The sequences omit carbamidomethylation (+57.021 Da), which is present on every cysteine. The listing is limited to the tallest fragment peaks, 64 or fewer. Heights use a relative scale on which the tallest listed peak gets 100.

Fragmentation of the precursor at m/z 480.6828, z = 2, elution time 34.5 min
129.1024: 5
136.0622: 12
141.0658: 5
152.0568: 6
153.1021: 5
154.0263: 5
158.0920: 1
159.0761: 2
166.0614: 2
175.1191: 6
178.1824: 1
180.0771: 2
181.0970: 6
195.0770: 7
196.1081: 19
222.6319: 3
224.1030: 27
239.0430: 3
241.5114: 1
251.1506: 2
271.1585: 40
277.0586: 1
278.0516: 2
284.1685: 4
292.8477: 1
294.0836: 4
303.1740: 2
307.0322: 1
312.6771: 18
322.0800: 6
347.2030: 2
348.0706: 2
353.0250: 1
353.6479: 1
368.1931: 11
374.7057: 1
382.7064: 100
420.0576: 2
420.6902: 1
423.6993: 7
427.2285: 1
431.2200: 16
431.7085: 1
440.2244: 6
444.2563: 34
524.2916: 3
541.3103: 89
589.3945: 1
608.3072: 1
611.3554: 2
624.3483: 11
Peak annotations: y1 +R (175.1191), y3 +AT (347.2030), y4 +P (444.2563), y4²⁺ (222.6319), y5 +P (541.3103), y5²⁺ (271.1585), b2 +S(ph)A (239.0430), b3 +T(ph) (420.0576), y1-NH3 (158.0920), y4-NH3 (427.2285), y6-H3PO4 (624.3483), y6-H3PO4²⁺ (312.6771), b2-H3PO4 (141.0658), b3-H3PO4 (322.0800)
Proposed sequence: S(ph)AT(ph)PPATR
Confidence in the match: almost certain
PTMs: phosphorylation on S1 and phosphorylation on T3
Formula: C33H59N11O18P2
Calculated mass: 959.3515 Da
Mass error: -0.4 ppm
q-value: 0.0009
Protein match: Serine/arginine repetitive matrix protein 2 (SRRM2, Q9UQ35)
Protein positions: 2090-2097
Observed mass: 959.351 Da

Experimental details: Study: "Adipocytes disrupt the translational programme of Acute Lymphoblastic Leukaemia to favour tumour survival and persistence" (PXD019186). Material from Homo sapiens was analysed. For digestion, trypsin was used. Instrument used: Q Exactive.